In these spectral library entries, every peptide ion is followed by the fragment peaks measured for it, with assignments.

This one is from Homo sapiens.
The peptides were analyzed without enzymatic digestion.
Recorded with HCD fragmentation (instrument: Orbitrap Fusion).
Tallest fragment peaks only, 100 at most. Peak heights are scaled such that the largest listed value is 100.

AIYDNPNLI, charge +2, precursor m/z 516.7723
84.0443 <4>; 84.0807 <44>; 86.0963 <100> immonium L/I; 87.0551 <4> immonium N; 88.0392 <2> immonium D; 102.0548 <3>; 110.0712 <4>; 115.0864 <3>;
118.0862 <2>; 120.0807 <12>; 127.0866 <3>; 129.1022 <40>; 132.1018 <22> y(1); 136.0756 <13> immonium Y; 141.1022 <4>; 143.1178 <2>;
149.0266 <3>; 155.1178 <4>; 157.1335 <33> a(2); 159.0916 <16>; 161.0920 <7>; 166.0532 <49>; 167.0815 <3>; 169.0971 <3>;
171.1127 <3>; 173.1284 <10>; 173.4819 <3>; 183.1128 <3>; 185.1285 <17> b(2); 187.1441 <2>; 197.1649 <5>; 199.1806 <6>;
200.1394 <18>; 201.1234 <6>; 212.1031 <8>; 215.1391 <6>; 219.1340 <6>; 226.1552 <4>; 227.1754 <4> y(2)-H2O; 228.1344 <9>;
235.1192 <7>; 238.1183 <2>; 240.1346 <3>; 242.1863 <2>; 245.1862 <5> y(2); 270.1451 <4>; 279.0980 <3>; 279.1374 <28>;
280.1660 <3>; 288.1556 <3>; 325.1871 <4> int(PNL); 326.1827 <3>; 336.1669 <6>; 392.2216 <9>; 393.1409 <5> int(YDN); 393.2502 <3>;
394.6825 <5>; 401.2401 <6>; 403.2217 <3>; 405.2245 <5>; 414.2136 <11>; 423.2354 <9>; 436.7295 <3>; 439.2557 <5> y(4)-NH3;
451.2232 <7>; 456.2819 <7> y(4); 472.2480 <3>; 485.3192 <3>; 501.3395 <3>; 505.3059 <4>; 508.2619 <4> precursor-NH3++; 509.8235 <2>;
512.9145 <2>; 514.3239 <3>; 529.3345 <8>; 537.3209 <2>; 577.2628 <6> b(5); 604.2355 <2>; 614.4227 <5>; 619.3563 <22>;
624.4105 <3>; 626.3125 <3>; 642.4182 <24>; 700.3092 <2>; 717.3193 <5>; 727.5054 <3>; 755.5017 <32>; 771.3300 <2> b(7)-NH3;
773.3817 <5>; 788.3567 <11> b(7); 805.4346 <8>; 813.3950 <2>; 830.4041 <3> y(7)-H2O; 831.3892 <4> y(7)-NH3; 840.5930 <2>; 848.4140 <6> y(7);
868.5854 <32>; 872.4493 <7>; 884.4133 <3> b(8)-NH3; 901.4390 <14> b(8)
Certainty: 0.95